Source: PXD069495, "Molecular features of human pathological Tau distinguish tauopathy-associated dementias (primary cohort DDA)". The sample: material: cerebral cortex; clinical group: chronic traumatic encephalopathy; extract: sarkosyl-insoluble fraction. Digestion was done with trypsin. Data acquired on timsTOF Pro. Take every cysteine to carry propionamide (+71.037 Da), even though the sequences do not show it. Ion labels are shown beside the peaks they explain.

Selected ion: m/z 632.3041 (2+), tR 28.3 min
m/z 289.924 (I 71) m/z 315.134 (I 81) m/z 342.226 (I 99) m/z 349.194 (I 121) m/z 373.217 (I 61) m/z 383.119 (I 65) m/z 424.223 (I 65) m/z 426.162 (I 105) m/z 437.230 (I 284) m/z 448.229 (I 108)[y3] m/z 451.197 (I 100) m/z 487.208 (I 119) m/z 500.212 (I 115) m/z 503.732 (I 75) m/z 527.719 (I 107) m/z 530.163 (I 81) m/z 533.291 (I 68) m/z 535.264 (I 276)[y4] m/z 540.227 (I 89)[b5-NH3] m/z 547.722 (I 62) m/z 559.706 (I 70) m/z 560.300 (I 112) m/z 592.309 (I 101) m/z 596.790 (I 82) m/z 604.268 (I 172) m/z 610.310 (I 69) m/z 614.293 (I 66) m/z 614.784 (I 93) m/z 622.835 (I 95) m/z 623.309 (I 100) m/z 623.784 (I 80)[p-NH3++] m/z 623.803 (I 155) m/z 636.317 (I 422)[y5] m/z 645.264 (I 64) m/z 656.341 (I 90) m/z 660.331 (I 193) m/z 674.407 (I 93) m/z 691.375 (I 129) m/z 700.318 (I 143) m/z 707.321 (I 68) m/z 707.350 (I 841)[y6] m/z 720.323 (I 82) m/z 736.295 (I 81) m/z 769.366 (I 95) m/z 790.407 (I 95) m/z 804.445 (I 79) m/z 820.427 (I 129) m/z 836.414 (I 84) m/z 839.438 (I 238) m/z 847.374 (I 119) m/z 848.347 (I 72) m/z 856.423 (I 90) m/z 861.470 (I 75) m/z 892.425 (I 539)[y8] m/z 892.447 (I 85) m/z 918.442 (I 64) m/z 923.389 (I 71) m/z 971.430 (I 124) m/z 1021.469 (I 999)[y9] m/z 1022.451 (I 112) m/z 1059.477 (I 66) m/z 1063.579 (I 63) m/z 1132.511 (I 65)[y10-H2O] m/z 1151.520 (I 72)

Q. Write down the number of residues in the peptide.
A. Residues: 11.

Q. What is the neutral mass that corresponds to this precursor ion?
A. Multiplying (m/z − 1.00728) by 2 gives a neutral mass of 1262.594 Da.

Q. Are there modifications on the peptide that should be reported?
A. No modifications to list.

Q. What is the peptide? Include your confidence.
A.
1. LEEGQATSWSR (confidence 0.99)

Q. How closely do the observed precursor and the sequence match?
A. The calculated value is m/z 632.3018, and the resulting error is +3.6 ppm.

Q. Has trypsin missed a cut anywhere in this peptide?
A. Count: 0.

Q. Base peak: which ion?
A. m/z 1021.469 is y9: the last 9 residues (EGQATSWSR), charge 1+.

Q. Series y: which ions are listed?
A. y3, y4, y5, y6, y8 and y9.